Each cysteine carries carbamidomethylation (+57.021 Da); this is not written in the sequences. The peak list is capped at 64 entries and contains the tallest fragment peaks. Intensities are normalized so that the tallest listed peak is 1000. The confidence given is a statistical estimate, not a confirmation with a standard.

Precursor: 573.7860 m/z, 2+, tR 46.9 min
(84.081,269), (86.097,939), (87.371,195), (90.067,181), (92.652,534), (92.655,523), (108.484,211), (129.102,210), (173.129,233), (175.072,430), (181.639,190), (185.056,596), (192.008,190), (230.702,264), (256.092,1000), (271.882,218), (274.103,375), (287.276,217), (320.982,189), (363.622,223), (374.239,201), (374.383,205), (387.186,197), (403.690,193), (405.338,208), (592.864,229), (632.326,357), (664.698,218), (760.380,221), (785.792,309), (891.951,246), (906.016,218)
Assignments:
374.239 → y3
632.326 → y5
760.380 → y6
274.103 → b3
387.186 → b4
129.102 → y1-18
185.056 → b2-18
256.092 → b3-18
175.072 → a2
84.081 → imm(K-17)
86.097 → imm(L/I)
Match: DSALQEELNK (confidence 0.90)
Calculated mass: 1145.5564 Da
Intensity explained: 48%
Bond coverage: 4 of 9
Source protein: Actinin alpha 4 (ACTN4, A0A671W9K9)
Residues: 690-699
Residues whose order the peaks leave open: D1-A3, L8-K10

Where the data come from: This sample is of Sparus aurata origin. The peptides come from proteins digested with trypsin. Spectra were acquired on Q Exactive.